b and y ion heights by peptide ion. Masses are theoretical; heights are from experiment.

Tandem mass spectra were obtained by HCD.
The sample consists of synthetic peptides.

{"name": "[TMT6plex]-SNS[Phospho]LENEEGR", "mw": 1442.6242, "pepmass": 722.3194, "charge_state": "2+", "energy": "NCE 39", "mz": [232.140,361.183,604.269,175.119,317.202,431.245,846.395,733.311,490.226,840.370,954.413,1212.498], "intensity": [100,52,47,46,38,35,27,16,9,6,4,3], "ann": ["y2","y3","y5","y1","b1","b2","y7","y6","y4","b5","b6","b8"]}

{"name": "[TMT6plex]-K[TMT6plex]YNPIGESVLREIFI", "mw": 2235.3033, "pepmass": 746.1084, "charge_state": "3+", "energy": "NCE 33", "mz": [432.771,537.839,1162.647,481.297,630.871,979.577,1372.783,723.922,279.170,375.749,864.534,566.350,976.583,923.035,294.218,674.387,1105.625,1275.731,780.464,858.514], "intensity": [100,81,54,35,34,22,20,19,18,15,14,11,11,10,9,9,9,7,6,6], "ann": ["b3 2+","b5 2+","y10","b4 2+","b7 2+","b13 2+","y12","b9 2+","y2","b2 2+","b3","b6 2+","y8","b12 2+","b1 2+","b8 2+","y9","y11","b10 2+","b11 2+"]}

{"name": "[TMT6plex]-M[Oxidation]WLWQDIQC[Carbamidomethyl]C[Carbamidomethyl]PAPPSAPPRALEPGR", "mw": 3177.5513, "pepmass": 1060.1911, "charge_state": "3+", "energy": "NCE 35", "mz": [329.193,1037.520,672.873,175.119,1252.102,756.918,496.785,676.369,1105.534,798.458,377.206,1344.738,1308.644,1401.684,563.285,862.448,992.564,1159.062,1095.033,1218.618,916.948,836.933,642.357,990.507,1247.686,1346.677,980.978,532.304,458.236,571.320], "intensity": [100,78,42,37,31,30,24,21,21,17,15,15,14,14,13,13,13,13,12,12,11,10,9,9,7,7,5,4,3,3], "ann": ["y3","y19 2+","y13 2+","y1","y22 2+","y15 2+","y9 2+","b3","b6","y7","b1","y13","y23 2+","y24 2+","b2","b4","y9","y21 2+","y20 2+","b7","y17 2+","y16 2+","y6","b5","y12","b8","y18 2+","y10 2+","y4","y5"]}

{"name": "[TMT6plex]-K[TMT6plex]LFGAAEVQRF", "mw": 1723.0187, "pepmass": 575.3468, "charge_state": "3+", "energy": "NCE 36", "mz": [588.363,877.453,523.842,637.897,1024.521,350.760,488.323,294.218,424.294,549.314,701.927,1137.605,452.805,749.394,166.086,678.357,820.431,587.428,1175.719,322.187,450.246,1274.787], "intensity": [100,34,28,25,23,18,18,17,16,16,16,15,12,10,8,6,6,5,5,3,3,2], "ann": ["b7 2+","y8","b6 2+","b8 2+","y9","b2 2+","b5 2+","b1 2+","b3 2+","y4","b9 2+","y10","b4 2+","y6","y1","y5","y7","b1","b7","y2","y3","b8"]}

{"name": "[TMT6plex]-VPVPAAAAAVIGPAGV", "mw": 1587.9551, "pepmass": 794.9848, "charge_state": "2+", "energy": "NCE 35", "mz": [343.198,977.598,1076.667,400.219,525.360,329.239,835.524,1189.751,906.561,1246.772,764.487,513.303,246.145,693.450], "intensity": [100,85,77,72,62,46,36,36,31,28,26,18,15,15], "ann": ["y4","b9","b10","y5","b3","b1","b7","b11","b8","b12","b6","y6","y3","b5"]}

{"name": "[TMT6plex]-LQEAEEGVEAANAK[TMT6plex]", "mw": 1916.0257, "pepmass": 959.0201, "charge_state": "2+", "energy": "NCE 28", "mz": [343.254,600.355,376.276,703.430,800.435,988.562,929.478,832.473,561.356,471.313,447.313,632.393,671.393,1085.568,1117.605,986.499,1214.610,1317.685,931.541,1246.648,1285.647,1356.684,1446.727,1470.727,1574.786,1541.765], "intensity": [100,94,90,84,84,82,81,74,70,67,65,64,62,45,43,36,34,30,22,21,15,11,11,9,9,8], "ann": ["b1","b3","y1","y5","b5","y8","b6","y6","y3","b2","y2","y4","b4","b8","y9","b7","b9","y11","y7","y10","b10","b11","y12","b12","y13","b13"]}